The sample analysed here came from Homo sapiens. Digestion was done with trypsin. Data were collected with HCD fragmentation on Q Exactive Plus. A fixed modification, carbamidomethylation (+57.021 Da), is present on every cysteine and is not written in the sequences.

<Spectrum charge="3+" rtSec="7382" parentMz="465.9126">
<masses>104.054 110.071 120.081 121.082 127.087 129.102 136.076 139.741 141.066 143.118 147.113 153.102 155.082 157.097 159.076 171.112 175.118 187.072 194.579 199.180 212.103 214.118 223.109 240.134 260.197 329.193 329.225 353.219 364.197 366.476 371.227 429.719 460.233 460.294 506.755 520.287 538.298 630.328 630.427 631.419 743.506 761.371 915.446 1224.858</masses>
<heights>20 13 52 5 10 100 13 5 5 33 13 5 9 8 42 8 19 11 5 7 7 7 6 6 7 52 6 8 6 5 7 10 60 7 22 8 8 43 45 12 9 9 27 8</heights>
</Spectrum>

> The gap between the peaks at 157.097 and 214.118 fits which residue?
The spacing comes out at 57.021. That corresponds to glycine (G), residue mass 57.021.

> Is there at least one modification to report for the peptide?
No modification to report.

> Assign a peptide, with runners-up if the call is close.
GVGLGPGPMGLMGPR
How sure: 99%

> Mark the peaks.
104.05 -> imm. M, 127.09 -> internal-GP-CO, 129.10 -> a2, 143.12 -> internal-GL-CO, 155.08 -> internal-GP, 157.10 -> b2, 171.11 -> internal-GL, 175.12 -> y1, 212.10 -> internal-GPG, 214.12 -> b3, 329.19 -> y3, 429.72 -> y8(2+), 460.23 -> y4, 506.76 -> y10(2+), 520.29 -> b7-H2O, 538.30 -> b7, 761.37 -> y7, 915.45 -> y9

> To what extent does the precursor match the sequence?
Calculated m/z: 465.9127; error: -0.2 ppm.